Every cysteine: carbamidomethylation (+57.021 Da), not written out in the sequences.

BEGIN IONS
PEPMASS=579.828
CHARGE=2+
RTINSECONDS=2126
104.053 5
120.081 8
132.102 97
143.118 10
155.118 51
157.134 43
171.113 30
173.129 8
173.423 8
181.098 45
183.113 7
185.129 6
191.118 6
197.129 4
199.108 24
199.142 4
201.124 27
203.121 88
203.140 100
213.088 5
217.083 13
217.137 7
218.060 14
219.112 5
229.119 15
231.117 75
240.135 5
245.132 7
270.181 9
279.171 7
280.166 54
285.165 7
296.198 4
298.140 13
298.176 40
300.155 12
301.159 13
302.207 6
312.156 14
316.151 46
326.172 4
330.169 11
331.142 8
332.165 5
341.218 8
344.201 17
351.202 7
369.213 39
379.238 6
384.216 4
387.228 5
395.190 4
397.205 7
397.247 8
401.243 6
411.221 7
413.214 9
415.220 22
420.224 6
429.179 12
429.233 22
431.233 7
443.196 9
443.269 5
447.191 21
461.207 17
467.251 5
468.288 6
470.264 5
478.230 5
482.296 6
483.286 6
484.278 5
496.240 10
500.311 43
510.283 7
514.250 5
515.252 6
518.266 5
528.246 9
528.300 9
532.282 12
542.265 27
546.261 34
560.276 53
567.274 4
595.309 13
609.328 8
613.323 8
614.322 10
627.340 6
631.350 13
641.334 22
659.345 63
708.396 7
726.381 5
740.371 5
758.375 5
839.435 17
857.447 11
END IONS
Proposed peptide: VMISEVPTVAI
Posterior probability: 0.99
Close rivals: none
Mods: none
Formula: C52H91N11O16S
Calculated monoisotopic mass: 1157.6366 Da
Backbone bonds with an ion: 8 of 10
Measured neutral mass: 1157.641 Da
Cleavage: one end was not made by the enzyme
Peak annotations:
203.140	y2
132.102	y1
203.121	a2
231.117	b2
659.345	b6
280.166	int(VPT-H2O)
560.276	b5
316.151	int(SEV)
500.311	y5
298.176	int(VPT)
369.213	int(PTVA)
542.265	b5-H2O
429.233	int(ISEV)
641.334	b6-H2O
839.435	b8-H2O
461.207	int(MISE)
344.201	b3
312.156	int(ISE-H2O)
631.350	a6
298.140	int(SEV-H2O)
532.282	a5
330.169	int(ISE)
857.447	b8
397.247	int(VPTV)
431.233	b4
302.207	y3
482.296	y5-H2O
185.129	y2-H2O
104.053	M immonium
332.165	int(MIS)
326.172	int(EVP)

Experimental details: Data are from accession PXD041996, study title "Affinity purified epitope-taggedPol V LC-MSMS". The sample was obtained from Arabidopsis thaliana. RNA polymerase V was affinity purified from an Arabidopsis thaliana T87 cell line stably expressing FLAG-tagged NRPE1 and analysed by LC-MS/MS to confirm its subunit composition, supporting a cryo-EM structure of the Pol V elongation complex bound to KTF1. A single run was acquired. Anti-FLAG affinity purification of Pol V from T87 cells, anion exchange, filter-aided urea/IAA processing, trypsin digestion; C18 nanoLC 60 min gradient, Q Exactive data-dependent top 10 HCD. Conditions of this sample: strain: T87 cell line; material: cultured cells; genotype: stably expressing 3xFLAG-10xHis-NRPE1 and GFP; extract: anti-FLAG affinity purified Pol V complex; medium: JPL3 medium. Proteins were subjected to digestion with trypsin. The fragmentation method was HCD, and the measurements were made on Q Exactive.